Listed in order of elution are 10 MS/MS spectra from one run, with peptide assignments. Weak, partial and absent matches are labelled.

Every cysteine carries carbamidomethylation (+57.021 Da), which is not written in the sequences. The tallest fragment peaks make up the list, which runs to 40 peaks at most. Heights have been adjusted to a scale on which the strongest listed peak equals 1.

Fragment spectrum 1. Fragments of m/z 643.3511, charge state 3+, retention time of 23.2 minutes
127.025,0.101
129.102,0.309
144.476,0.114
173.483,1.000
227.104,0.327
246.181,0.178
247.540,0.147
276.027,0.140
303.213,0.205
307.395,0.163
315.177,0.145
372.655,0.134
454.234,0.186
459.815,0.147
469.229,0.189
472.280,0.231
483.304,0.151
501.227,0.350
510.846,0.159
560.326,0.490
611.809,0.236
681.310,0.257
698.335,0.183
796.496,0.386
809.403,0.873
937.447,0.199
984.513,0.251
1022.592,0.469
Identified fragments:
809.403 b7+
560.326 y10++
1022.592 y9+
796.496 y7+
129.102 y1-H2O+
681.310 b6+
472.280 y4+
246.181 y2+
Top candidate: GRHNSEKPPEPVKPEVK (0.90)
Modifications: none
Elemental formula: C84H138N26O26
Bond coverage: 6 of 16

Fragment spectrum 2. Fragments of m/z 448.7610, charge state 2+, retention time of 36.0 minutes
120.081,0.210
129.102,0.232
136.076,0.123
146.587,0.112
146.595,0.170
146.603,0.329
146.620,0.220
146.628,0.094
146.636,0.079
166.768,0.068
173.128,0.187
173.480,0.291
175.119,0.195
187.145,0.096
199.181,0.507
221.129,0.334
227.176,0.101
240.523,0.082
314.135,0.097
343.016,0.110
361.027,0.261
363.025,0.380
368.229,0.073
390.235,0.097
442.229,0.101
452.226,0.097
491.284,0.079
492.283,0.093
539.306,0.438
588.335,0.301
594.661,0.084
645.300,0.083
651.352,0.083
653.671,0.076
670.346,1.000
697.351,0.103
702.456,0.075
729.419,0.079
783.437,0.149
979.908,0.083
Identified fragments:
670.346 y6+
199.181 a2+
539.306 y5+
175.119 y1+
783.437 y7+
227.176 b2+
Top candidate: LIMGIGHR (0.70)

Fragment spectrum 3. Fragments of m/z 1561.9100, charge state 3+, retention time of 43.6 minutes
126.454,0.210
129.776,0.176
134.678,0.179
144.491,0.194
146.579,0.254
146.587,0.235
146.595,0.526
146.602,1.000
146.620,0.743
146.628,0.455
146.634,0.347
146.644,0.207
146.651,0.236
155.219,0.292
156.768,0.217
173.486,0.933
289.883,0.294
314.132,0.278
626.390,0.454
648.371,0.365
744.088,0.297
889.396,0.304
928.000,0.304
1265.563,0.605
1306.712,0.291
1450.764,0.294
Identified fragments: none
Top candidate: no peptide assigned

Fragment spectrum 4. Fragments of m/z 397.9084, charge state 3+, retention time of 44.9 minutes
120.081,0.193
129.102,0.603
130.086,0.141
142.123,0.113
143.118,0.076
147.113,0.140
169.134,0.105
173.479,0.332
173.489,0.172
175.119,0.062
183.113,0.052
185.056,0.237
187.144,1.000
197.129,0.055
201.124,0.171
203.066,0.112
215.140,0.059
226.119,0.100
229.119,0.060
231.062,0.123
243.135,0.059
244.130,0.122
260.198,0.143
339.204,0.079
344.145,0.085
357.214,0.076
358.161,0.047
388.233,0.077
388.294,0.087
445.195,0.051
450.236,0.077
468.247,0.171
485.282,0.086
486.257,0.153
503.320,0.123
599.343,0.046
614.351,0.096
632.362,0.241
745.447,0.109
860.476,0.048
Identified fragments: none
Top candidate: unassigned

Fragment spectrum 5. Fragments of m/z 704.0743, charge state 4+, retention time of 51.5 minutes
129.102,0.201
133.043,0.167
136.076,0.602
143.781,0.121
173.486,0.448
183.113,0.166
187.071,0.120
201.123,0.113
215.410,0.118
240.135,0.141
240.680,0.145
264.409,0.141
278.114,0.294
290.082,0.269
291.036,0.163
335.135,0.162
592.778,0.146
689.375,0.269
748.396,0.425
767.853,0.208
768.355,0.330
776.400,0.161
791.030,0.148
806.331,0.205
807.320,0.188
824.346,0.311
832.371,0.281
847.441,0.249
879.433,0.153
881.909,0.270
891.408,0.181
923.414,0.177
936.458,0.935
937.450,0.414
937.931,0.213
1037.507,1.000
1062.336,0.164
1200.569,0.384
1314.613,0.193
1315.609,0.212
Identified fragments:
1037.507 y10+
936.458 y9+
136.076 imm. Y
748.396 y7+
1200.569 y11+
768.355 y14++ M+1
824.346 b6+
278.114 internal YN
832.371 y15++
881.909 y16++
290.082 internal CE
1315.609 y12+ M+1
767.853 y14++
806.331 b6-H2O+
129.102 y1-H2O+
1314.613 y12+
807.320 b6-NH3+
923.414 b7+
133.043 imm. C(cam)
335.135 internal GYN
879.433 y8+
240.135 b2-NH3+
187.071 internal EG
Top candidate: QKFMCEVQVEGYNYTGMGNSTNKK (0.90)
Modifications: only the fixed ones
Elemental formula: C119H185N33O40S3
Bond coverage: 11 of 23

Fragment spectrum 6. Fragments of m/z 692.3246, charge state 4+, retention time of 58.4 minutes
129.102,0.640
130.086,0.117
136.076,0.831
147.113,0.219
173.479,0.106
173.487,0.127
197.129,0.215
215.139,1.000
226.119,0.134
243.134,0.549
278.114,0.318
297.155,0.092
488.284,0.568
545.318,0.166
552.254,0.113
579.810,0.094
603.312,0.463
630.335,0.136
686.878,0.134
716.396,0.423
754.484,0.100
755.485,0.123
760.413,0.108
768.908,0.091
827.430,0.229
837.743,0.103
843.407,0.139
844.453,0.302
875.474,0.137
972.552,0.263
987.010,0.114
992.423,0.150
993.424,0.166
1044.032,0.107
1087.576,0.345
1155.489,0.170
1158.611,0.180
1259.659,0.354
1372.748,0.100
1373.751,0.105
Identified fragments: none
Top candidate: not identified

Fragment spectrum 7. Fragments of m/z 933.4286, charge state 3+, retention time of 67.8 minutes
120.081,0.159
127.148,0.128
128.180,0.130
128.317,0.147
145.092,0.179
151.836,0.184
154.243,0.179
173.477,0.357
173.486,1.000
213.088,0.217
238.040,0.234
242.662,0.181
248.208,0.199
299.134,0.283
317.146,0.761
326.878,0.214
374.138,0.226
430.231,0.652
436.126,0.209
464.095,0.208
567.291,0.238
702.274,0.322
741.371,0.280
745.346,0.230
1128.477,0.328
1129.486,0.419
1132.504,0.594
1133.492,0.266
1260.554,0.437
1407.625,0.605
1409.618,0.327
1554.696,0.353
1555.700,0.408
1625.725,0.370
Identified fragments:
317.146 b3+
430.231 b4+
1407.625 y11+
1132.504 y9+
1260.554 y10+
1555.700 y12+ M+1
1625.725 y13+
1554.696 y12+
1128.477 y18++
702.274 internal PEM(ox)QEA
299.134 b3-H2O+
567.291 y5-H2O+
745.346 y6+
374.138 internal PEM(ox)
120.081 imm. F
Top candidate: TSQLIPEM(ox)QEAFFQCQVCAHTTR (0.90)
Modifications: oxidation on M8
Elemental formula: C118H184N34O39S3
Bond coverage: 9 of 22

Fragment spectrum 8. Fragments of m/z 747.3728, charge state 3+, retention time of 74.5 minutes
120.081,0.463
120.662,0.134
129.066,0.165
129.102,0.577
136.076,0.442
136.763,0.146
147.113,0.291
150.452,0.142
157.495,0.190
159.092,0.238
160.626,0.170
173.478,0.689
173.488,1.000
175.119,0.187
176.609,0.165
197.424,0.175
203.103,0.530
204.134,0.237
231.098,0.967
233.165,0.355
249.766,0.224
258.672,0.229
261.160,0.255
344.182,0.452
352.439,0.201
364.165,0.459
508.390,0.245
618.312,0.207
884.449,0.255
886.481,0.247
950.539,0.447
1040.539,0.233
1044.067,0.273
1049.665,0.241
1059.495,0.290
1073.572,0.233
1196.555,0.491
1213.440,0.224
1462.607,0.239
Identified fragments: none
Top candidate: unidentified

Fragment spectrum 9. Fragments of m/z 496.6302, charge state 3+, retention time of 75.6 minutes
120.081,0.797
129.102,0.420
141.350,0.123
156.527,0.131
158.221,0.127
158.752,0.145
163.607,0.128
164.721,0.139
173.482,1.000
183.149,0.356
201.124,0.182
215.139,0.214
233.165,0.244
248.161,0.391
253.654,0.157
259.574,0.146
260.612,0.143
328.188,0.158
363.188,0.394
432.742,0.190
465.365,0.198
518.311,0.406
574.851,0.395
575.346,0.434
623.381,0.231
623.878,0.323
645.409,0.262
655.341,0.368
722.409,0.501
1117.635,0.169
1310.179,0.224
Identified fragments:
120.081 imm. F
518.311 y8++
574.851 y9++
623.878 y10++ M+1
645.409 y5+
623.381 y10++
215.139 a2+
Top candidate: ELPLYARPIFLR (0.90)
Modifications: none
Elemental formula: C72H114N18O16
Bond coverage: 4 of 11

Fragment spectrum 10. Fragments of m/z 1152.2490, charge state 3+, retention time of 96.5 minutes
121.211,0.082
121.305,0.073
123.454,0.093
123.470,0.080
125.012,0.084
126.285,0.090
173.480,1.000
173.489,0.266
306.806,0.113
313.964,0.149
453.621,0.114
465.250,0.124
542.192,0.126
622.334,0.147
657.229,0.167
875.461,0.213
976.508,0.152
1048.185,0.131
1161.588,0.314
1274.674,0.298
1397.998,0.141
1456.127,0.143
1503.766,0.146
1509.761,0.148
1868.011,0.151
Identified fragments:
1161.588 y11+
1274.674 y12+
875.461 y8+
976.508 y9+
1509.761 b14+
465.250 b5+
Top candidate: (pyro)-QPGKAPNFSVNWTVGDSAIEVINATTGKDELGR (0.60)

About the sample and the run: The analysed material came from Homo sapiens. Recorded for this sample: strain: HEK293 (PKR suppressed); material: cells; time: 48 h after transfection; extract: GFP-Trap pull-down, tryptic digest. The digesting enzyme was trypsin. Which instrument? Orbitrap Fusion.